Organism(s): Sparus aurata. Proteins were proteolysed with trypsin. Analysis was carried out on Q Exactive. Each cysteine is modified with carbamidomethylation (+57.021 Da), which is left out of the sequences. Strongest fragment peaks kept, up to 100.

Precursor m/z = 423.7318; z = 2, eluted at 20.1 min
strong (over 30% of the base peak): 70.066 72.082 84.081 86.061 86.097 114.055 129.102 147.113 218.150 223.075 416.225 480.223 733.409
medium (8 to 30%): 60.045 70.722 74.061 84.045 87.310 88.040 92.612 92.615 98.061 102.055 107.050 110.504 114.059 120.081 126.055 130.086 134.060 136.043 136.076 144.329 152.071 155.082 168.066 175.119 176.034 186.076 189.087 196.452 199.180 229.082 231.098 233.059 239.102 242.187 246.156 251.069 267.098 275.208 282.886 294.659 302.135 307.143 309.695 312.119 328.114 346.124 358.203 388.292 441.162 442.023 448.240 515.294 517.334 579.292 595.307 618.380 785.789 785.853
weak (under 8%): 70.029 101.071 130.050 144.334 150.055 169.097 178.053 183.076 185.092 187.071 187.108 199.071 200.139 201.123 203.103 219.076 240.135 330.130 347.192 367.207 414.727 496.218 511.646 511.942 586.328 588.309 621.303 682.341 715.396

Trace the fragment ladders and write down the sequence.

The precursor ion at m/z 423.7318 carries charge 2+, so its neutral mass is 845.449 Da.

y ladder, starting at 19.018 for water plus a proton, read from the C-terminus:
y1 147.113: +128.095 = K
y2 275.208: +128.095 = K
y3 388.292: +113.084 = L/I
y4 517.334: +129.042 = E
y5 618.380: +101.046 = T
y6 733.409: +115.029 = D
Subtract the last y ion from the whole peptide (MH+): 113.05 = A with the terminal +42.01

In the b series, reading runs from the N-terminus and begins at a proton (1.007):
b1 114.055: +113.048 = A with the terminal +42.01
b2 229.082: +115.027 = D
b3 330.130: +101.048 = T

This spectrum was matched to [+42.0106]-ADTEIKK, which has a computed mass of 845.449 Da. The steps do not tell L from I, so the letters chosen there are not shown by the ladders.

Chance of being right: 99%
Peaks accounted for: 147.113: y1, 275.208: y2, 388.292: y3, 517.334: y4, 618.380: y5, 309.695: y5^2, 733.409: y6, 367.207: y6^2, 114.055: b1, 229.082: b2, 330.130: b3, 129.102: y1-H2O, 130.086: y1-NH3, 715.396: y6-H2O, 358.203: y6-H2O^2, 312.119: b3-H2O, 441.162: b4-H2O, 682.341: b6-H2O, 86.061: a1, 302.135: a3, 414.727: prec-H2O^2, 328.114: DTE-H2O internal, 346.124: DTE internal, 74.061: imm. T, 84.045: imm. E-H2O, 84.081: imm. K-NH3, 86.097: imm. L/I, 88.040: imm. D, 102.055: imm. E